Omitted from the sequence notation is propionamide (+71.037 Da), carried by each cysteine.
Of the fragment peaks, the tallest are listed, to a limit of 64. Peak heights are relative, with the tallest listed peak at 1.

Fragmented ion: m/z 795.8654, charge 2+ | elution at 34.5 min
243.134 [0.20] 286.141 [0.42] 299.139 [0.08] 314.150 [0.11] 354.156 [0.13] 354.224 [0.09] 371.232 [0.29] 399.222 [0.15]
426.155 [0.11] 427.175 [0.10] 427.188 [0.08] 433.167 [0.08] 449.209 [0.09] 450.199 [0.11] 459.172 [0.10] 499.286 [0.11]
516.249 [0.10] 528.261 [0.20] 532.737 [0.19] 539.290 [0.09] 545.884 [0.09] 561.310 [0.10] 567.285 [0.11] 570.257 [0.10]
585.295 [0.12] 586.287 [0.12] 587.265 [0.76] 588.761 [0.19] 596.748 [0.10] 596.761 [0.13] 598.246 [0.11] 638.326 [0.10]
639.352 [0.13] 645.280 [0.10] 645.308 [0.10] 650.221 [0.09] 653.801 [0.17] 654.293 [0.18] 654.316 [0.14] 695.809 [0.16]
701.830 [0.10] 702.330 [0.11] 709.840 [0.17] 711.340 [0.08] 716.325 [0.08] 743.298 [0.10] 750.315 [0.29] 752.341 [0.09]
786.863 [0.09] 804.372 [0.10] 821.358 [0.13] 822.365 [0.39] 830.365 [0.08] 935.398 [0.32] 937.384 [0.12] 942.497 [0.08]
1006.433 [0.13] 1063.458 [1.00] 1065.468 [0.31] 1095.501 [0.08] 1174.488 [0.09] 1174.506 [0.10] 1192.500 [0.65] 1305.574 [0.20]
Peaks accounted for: 450.199 (y(3)), 587.265 (y(4)), 750.315 (y(5)), 821.358 (y(6)), 935.398 (y(7)), 1006.433 (y(8)), 1063.458 (y(9)), 1192.500 (y(10)), 596.761 (y(10)^2), 1305.574 (y(11)), 709.840 (y(12)^2), 286.141 (b(3)), 399.222 (b(4)), 528.261 (b(5)), 585.295 (b(6)), 433.167 (y(3)-NH3), 1174.488 (y(10)-H2O), 567.285 (b(6)-H2O), 638.326 (b(7)-H2O), 786.863 (parent-H2O^2), 243.134 (internal LE)
First choice: GDLLEGANAYHCEK (secure)
Mods: only the fixed ones | Error: +1.2 ppm | Matched intensity: 50% | Bond coverage: 10 of 13

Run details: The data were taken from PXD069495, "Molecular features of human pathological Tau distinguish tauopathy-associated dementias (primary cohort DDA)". The sample derives from Homo sapiens. Conditions of this sample: material: cerebral cortex; clinical group: chronic traumatic encephalopathy; extract: sarkosyl-insoluble fraction. Digestion of the proteins employed trypsin. Spectra were acquired on timsTOF Pro.